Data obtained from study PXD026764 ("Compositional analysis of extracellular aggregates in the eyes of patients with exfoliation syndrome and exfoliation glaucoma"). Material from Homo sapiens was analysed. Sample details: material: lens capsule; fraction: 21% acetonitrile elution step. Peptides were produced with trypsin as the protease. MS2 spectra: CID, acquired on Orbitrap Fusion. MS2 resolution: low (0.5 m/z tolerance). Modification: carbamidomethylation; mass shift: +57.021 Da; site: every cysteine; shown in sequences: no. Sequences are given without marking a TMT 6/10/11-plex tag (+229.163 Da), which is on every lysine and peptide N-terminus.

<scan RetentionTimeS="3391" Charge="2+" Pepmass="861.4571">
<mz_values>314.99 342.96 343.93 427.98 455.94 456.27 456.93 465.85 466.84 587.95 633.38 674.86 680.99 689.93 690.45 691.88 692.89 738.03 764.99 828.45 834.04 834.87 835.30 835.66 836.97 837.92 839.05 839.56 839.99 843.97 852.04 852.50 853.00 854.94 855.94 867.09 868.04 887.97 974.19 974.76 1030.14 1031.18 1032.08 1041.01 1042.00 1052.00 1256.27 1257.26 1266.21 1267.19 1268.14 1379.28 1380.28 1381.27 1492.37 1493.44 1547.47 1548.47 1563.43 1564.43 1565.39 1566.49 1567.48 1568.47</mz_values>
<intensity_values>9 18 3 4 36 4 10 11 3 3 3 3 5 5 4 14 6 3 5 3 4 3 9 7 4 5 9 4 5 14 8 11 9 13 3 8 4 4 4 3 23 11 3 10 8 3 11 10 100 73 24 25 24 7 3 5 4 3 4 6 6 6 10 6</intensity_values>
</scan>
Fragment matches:
* 314.99 = a1
* 342.96 = b1
* 455.94 = b2
* 465.85 = y3
* 466.84 = y3 isotope
* 633.38 = y10(2+)
* 674.86 = y5-NH3
* 680.99 = b4
* 689.93 = y11(2+)
* 691.88 = y5
* 692.89 = y5 isotope
* 738.03 = b5
* 836.97 = y6-H2O
* 837.92 = y6-NH3
* 839.05 = a6
* 852.04 = prec-H2O(2+)
* 853.00 = prec-NH3(2+)
* 854.94 = y6
* 855.94 = y6 isotope
* 867.09 = b6
* 868.04 = b6 isotope
* 1030.14 = b7
* 1031.18 = b7 isotope
* 1041.01 = y8
* 1042.00 = y8 isotope
* 1256.27 = b9
* 1257.26 = b9 isotope
* 1266.21 = y10
* 1267.19 = y10 isotope
* 1379.28 = y11
* 1380.28 = y11 isotope
* 1547.47 = b11
* 1548.47 = b11 isotope
Hits:
#1 ILPQGEYPEYQR, secure, 98%
Chemical formula: C76[13C]4H121N18[15N]O23 | Error: +0.5 ppm | Intensity explained: 72% | Neutral mass: 1720.900 Da